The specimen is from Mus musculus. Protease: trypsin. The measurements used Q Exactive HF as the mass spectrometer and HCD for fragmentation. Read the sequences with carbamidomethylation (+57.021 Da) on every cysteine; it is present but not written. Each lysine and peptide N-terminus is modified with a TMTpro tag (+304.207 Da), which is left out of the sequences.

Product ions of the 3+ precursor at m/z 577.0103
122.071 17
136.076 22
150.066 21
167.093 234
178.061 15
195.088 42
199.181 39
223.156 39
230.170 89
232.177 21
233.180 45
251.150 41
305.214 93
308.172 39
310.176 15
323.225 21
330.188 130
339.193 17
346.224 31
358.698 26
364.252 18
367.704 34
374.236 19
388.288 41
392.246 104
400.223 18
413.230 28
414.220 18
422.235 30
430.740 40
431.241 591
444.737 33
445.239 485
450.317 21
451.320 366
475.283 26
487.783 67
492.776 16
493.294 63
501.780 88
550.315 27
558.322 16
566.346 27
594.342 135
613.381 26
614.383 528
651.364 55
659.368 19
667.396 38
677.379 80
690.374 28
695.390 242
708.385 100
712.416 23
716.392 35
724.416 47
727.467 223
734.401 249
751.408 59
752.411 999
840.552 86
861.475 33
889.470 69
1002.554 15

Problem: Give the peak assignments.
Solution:
b5: 752.411
y2: 614.383
b6^2: 445.239
y1: 451.320
b5-18: 734.401
b4: 695.390
internal-GH-28: 167.093
y3: 727.467
b3: 594.342
b1: 392.246
whole tag: 305.214
b7^2: 501.780
y4: 840.552
b4-18: 677.379
b6: 889.470
b2: 493.294
a5: 724.416
internal-GH: 195.088
internal-HL: 251.150
internal-GHL: 308.172
internal-HL-28: 223.156
a4: 667.396
a6: 861.475
a3: 566.346
b2-18: 475.283
Imm-Y: 136.076
a1: 364.252
b7-18^2: 492.776
b8^2: 558.322
b7: 1002.554

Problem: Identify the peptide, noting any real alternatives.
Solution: STTTGHLIYK
Assignment confidence: high

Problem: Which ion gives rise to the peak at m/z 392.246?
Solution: m/z 392.246 corresponds to b1, i.e. the first residue (S), charge 1+.

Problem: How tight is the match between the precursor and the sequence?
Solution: The theoretical m/z is 577.0095, which gives an error of +1.4 ppm.